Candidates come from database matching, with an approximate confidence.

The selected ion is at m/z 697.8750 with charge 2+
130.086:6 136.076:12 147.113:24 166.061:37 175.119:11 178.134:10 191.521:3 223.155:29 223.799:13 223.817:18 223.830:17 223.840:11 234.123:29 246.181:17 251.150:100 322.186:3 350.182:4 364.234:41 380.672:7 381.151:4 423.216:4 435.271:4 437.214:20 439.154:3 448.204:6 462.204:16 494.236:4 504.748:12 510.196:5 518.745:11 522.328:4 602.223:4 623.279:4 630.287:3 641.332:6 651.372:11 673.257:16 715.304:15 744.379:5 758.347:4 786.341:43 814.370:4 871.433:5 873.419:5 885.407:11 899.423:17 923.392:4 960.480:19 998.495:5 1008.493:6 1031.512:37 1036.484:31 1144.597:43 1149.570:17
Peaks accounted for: 147.113 = y1 +K, 246.181 = y2 +V, 522.328 = y4 +YI, 651.372 = y5 +E, 960.480 = y8 +GHD, 1031.512 = y9 +A, 1144.597 = y10 +L, 641.332 = y11++ +H, 251.150 = b2 +IH, 364.234 = b3 +L, 435.271 = b4 +A, 744.379 = b7 +GHD, 873.419 = b8 +E, 437.214 = b8++, 1036.484 = b9 +Y, 518.745 = b9++, 1149.570 = b10 +I, 130.086 = y1-NH3, 223.155 = a2, 1008.493 = a9, 322.186 = int(HLA), 381.151 = int(AGHD), 439.154 = int(GHDE), 136.076 = immonium Y
Rank 1: IHLAGHDEYIVK
Reliability: confident, 99%
Chemical formula: C64H99N17O18; Calculated monoisotopic mass: 1393.7354 Da; Matched intensity: 57%; Protein: Ketol-acid reductoisomerase, chloroplastic (KK1_028645, A0A151S497); Observed mass: 1393.735 Da; Order not fixed by the main ion series: G5-D7

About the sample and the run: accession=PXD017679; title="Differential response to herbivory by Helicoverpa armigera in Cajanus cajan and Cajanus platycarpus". Source species: Cajanus cajan. Experimental condition: material: leaf. Proteins were subjected to digestion with trypsin. The measurements were made on Q Exactive HF.